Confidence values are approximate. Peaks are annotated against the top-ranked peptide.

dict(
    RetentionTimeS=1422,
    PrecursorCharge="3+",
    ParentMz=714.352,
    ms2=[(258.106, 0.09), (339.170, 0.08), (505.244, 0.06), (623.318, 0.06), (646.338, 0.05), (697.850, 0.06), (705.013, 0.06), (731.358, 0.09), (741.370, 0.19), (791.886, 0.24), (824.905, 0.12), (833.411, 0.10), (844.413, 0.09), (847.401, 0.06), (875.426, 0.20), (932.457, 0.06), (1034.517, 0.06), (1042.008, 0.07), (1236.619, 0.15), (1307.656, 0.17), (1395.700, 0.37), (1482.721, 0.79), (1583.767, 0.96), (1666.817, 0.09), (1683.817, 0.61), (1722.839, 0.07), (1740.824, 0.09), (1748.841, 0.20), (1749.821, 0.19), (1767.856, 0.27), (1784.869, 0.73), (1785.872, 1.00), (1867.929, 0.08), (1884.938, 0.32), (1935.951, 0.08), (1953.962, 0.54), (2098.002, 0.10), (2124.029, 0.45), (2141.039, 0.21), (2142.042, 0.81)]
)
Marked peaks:
- y_12+, 1236.619
- y_13+ +A, 1307.656
- y_14++ +S, 697.850
- y_15++ +S, 741.370
- y_16++ +T, 791.886
- y_17++ +T(-h2o), 833.411
- y_9-NH3+, 932.457
- y_17-NH3++, 824.905
- y_18-H2O+, 1748.841
- y_18-NH3+, 1749.821
- y_18-NH3++, 875.426
- y_20-NH3+, 1935.951
- b_3-H2O+, 258.106
- precursor+, 2141.039
Putative IDs:
* STSVTT(-h2o)TSSASVTTTSNASGRR - less likely
* ST(-h2o)SVTTTSSASVTTTSNASGRR - less likely
* S(-h2o)TSVTTTSSASVTTTSNASGRR - less likely
Localization is not certain.
Observed mass: 2140.034 Da

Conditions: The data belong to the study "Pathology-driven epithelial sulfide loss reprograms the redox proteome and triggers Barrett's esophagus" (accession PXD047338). The origin of the sample is Homo sapiens. Conditions of this sample: material: esophageal biopsy. Cleaved with trypsin. Data were collected on timsTOF Pro 2.